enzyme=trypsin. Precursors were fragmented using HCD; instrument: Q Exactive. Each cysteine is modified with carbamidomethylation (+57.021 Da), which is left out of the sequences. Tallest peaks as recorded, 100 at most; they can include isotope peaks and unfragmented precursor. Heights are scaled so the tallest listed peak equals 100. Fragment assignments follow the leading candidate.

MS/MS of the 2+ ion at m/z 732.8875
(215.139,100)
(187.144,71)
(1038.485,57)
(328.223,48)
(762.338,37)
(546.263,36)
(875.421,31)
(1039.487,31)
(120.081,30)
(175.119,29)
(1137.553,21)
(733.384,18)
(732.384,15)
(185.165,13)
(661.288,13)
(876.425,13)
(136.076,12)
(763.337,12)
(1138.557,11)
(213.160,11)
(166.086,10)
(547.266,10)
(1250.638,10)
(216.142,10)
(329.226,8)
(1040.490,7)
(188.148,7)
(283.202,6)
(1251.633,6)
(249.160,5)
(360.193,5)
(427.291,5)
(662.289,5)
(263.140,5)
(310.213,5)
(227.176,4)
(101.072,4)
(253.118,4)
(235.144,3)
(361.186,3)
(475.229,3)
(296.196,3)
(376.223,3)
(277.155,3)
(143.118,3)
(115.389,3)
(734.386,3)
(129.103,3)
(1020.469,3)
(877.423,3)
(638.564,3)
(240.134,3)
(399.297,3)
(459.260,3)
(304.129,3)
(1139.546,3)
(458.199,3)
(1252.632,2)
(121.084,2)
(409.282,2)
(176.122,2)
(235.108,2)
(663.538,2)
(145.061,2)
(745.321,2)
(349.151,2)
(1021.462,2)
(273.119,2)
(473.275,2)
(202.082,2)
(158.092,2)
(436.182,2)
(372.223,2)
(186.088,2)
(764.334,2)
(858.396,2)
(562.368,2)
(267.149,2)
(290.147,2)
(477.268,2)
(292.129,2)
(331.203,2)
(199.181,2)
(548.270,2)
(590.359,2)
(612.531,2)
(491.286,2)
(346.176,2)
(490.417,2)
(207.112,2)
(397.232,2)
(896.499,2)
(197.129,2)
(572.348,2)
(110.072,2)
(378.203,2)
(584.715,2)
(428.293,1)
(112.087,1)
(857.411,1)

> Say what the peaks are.
| m/z | ion |
|---|---|
| 175.119 | y1 |
| 290.147 | y2 |
| 361.186 | y3 |
| 475.229 | y4 |
| 546.263 | y5 |
| 661.288 | y6 |
| 762.338 | y7 |
| 875.421 | y8 |
| 1038.485 | y9 |
| 1137.553 | y10 |
| 1250.638 | y11 |
| 215.139 | b2 |
| 328.223 | b3 |
| 427.291 | b4 |
| 590.359 | b5 |
| 158.092 | y1-NH3 |
| 273.119 | y2-NH3 |
| 458.199 | y4-NH3 |
| 857.411 | y8-H2O |
| 858.396 | y8-NH3 |
| 1020.469 | y9-H2O |
| 197.129 | b2-H2O |
| 310.213 | b3-H2O |
| 409.282 | b4-H2O |
| 572.348 | b5-H2O |
| 187.144 | a2 |
| 399.297 | a4 |
| 185.165 | internal LV-CO |
| 186.088 | internal AN |
| 199.181 | internal LL-CO |
| 213.160 | internal LV |
| 227.176 | internal LL |
| 235.144 | internal VY-CO |
| 249.160 | internal YL-CO |
| 263.140 | internal VY |
| 277.155 | internal YL |
| 360.193 | internal YLT-H2O |
| 376.223 | internal LVY |
| 378.203 | internal YLT |
| 477.268 | internal VYLT |
| 112.087 | imm R-NH3 |
| 136.076 | imm Y |
| 176.122 | y1 M+1 |
| 188.148 | a2 M+1 |
| 216.142 | b2 M+1 |
| 329.226 | b3 M+1 |
| 428.293 | b4 M+1 |
| 547.266 | y5 M+1 |
| 548.270 | y5 M+2 |
| 662.289 | y6 M+1 |
| 763.337 | y7 M+1 |
| 764.334 | y7 M+2 |
| 876.425 | y8 M+1 |
| 877.423 | y8 M+2 |
| 1039.487 | y9 M+1 |
| 1040.490 | y9 M+2 |
| 1138.557 | y10 M+1 |
| 1251.633 | y11 M+1 |
| 1252.632 | y11 M+2 |

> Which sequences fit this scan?
TLLVYLTDANADR (prob. 0.99)